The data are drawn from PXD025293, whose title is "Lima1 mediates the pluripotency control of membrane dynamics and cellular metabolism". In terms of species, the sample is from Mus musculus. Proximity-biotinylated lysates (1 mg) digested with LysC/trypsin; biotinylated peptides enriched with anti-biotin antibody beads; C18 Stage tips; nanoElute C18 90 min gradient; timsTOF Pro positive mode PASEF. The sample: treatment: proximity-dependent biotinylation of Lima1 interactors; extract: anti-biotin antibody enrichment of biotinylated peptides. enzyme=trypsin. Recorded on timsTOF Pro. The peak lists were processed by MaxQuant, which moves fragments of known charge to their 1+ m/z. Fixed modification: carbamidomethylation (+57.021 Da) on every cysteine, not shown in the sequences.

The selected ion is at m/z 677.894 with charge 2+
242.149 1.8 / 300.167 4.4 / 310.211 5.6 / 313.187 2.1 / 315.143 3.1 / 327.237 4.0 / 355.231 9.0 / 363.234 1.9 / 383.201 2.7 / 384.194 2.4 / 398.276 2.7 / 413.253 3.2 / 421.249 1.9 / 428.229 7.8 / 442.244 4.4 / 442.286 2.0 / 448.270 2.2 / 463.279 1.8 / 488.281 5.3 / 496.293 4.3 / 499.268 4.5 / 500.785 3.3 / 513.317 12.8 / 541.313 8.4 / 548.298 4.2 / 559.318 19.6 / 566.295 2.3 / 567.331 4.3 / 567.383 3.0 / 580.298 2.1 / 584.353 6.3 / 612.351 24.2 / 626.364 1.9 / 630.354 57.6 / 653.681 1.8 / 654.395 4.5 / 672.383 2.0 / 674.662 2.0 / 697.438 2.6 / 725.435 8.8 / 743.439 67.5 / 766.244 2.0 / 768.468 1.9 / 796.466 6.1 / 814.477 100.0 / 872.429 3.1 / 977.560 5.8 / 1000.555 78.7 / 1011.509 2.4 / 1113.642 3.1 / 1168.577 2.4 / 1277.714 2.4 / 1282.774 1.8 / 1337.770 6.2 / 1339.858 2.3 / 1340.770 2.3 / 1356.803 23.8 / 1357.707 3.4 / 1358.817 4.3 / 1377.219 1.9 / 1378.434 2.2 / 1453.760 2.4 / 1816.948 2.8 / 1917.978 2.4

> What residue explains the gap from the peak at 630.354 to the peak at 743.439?
Between the peaks lies a gap of 113.085, matching leucine or isoleucine (L/I), for which the residue mass is 113.084.

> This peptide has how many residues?
Its length is 13 residues.

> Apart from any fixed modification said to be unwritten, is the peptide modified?
No, none.

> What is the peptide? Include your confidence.
1. AGLLWALAAALER - very strong, 99%

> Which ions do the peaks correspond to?
242.149 is b3, 327.237 is a4, 355.231 is b4, 413.253 is LLW internal, 442.244 is WALA internal, 488.281 is y4, 500.785 is y9(2+), 513.317 is a5, 541.313 is b5, 559.318 is y5, 584.353 is a6, 612.351 is b6, 630.354 is y6, 697.438 is a7, 725.435 is b7, 743.439 is y7, 796.466 is b8, 814.477 is y8, 1000.555 is y9, 1113.642 is y10

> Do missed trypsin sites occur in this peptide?
Missed sites: 0.

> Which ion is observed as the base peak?
Identity of m/z 814.477: y8 - the last 8 residues (ALAAALER), charge 1+.

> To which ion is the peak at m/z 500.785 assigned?
The signal at m/z 500.785 corresponds to y9(2+), namely the last 9 residues (WALAAALER), charge 2+.